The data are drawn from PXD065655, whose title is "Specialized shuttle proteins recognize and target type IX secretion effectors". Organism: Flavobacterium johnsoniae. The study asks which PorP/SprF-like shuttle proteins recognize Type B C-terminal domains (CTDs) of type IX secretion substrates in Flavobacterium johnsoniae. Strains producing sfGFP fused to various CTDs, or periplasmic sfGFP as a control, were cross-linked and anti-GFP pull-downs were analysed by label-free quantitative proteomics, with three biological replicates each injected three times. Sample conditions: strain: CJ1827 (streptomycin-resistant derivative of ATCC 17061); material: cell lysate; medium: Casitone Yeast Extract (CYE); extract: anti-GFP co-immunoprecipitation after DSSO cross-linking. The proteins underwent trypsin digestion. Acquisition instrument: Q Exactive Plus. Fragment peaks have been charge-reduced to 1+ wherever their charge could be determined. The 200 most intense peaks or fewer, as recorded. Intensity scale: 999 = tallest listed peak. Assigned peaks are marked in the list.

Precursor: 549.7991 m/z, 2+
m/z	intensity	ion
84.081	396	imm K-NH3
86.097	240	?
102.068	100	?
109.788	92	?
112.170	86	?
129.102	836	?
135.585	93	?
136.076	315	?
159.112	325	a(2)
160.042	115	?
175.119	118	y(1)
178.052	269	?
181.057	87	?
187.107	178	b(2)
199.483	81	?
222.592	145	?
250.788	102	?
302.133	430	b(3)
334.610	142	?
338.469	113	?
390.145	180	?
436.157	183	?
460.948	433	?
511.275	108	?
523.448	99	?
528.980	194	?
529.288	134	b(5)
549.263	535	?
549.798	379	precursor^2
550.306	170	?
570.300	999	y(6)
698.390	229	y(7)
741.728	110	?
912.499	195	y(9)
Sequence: SVDVKPGSGPR (near certain, 99%)
Modified residues: none
Calculated monoisotopic mass: 1097.5829 Da
Bonds covered: 5 of 10
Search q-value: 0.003
Peptide ends: one end was not made by the enzyme